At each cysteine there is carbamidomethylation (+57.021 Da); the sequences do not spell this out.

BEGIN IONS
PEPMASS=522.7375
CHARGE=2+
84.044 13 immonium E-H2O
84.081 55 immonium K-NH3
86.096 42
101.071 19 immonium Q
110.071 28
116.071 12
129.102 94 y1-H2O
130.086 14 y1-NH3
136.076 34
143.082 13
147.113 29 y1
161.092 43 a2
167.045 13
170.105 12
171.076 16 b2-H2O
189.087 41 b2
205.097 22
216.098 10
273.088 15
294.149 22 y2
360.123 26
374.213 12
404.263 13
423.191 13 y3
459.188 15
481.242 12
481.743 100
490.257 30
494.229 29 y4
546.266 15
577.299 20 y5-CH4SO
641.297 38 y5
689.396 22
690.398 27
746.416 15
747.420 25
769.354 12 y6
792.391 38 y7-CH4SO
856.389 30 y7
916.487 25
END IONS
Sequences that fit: {"TSSQFAEM(+15.99)K": "secure"}
PTMs: oxidation on M8
Cleavages seen: 7 of 8
Order not fixed by the main ion series: T1-S2

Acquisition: Derived from Borreliella burgdorferi. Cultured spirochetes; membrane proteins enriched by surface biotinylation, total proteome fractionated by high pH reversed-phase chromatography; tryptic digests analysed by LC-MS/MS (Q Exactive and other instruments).